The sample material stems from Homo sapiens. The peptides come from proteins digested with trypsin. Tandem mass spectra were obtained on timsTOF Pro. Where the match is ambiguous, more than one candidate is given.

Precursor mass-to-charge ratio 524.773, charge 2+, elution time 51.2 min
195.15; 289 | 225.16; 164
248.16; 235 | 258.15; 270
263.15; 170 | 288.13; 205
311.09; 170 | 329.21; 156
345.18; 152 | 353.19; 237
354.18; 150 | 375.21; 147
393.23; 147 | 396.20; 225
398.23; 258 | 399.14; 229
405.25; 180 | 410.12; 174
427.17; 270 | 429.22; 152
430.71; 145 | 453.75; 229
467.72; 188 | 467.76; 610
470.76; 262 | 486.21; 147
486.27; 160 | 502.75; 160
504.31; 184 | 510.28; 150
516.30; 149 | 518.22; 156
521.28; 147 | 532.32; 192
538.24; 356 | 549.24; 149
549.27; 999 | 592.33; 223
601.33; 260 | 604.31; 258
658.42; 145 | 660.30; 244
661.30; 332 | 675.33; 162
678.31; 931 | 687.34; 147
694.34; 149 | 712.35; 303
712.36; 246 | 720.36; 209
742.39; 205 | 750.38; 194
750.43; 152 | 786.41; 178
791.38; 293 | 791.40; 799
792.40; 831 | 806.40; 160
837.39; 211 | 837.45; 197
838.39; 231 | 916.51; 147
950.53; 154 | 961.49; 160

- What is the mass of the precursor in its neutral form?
  The m/z less the proton mass (1.00728), all multiplied by 2, is 1047.531 Da.

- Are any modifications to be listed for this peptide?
  Nope.

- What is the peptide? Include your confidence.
  SGLLEWESK, fairly confident

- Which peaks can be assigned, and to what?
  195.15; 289 none | 225.16; 164 none
248.16; 235 none | 258.15; 270 b3
263.15; 170 none | 288.13; 205 none
311.09; 170 none | 329.21; 156 none
345.18; 152 y3-H2O | 353.19; 237 none
354.18; 150 none | 375.21; 147 none
393.23; 147 none | 396.20; 225 y6++
398.23; 258 none | 399.14; 229 none
405.25; 180 none | 410.12; 174 none
427.17; 270 none | 429.22; 152 none
430.71; 145 none | 453.75; 229 none
467.72; 188 none | 467.76; 610 none
470.76; 262 none | 486.21; 147 none
486.27; 160 none | 502.75; 160 none
504.31; 184 none | 510.28; 150 none
516.30; 149 none | 518.22; 156 none
521.28; 147 none | 532.32; 192 none
538.24; 356 none | 549.24; 149 none
549.27; 999 y4 | 592.33; 223 none
601.33; 260 none | 604.31; 258 none
658.42; 145 none | 660.30; 244 y5-H2O
661.30; 332 y5-NH3 | 675.33; 162 none
678.31; 931 y5 | 687.34; 147 none
694.34; 149 none | 712.35; 303 none
712.36; 246 none | 720.36; 209 none
742.39; 205 none | 750.38; 194 none
750.43; 152 none | 786.41; 178 none
791.38; 293 none | 791.40; 799 y6
792.40; 831 none | 806.40; 160 none
837.39; 211 none | 837.45; 197 none
838.39; 231 none | 916.51; 147 none
950.53; 154 none | 961.49; 160 y8

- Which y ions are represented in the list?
  y4, y5, y6 and y8.

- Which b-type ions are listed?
  b3.

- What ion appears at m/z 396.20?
  You are looking at y6++ at m/z 396.20, which corresponds to the last 6 residues (LEWESK), charge 2+.

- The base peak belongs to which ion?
  Assignment for m/z 549.27: y4, i.e. the last 4 residues (WESK), charge 1+.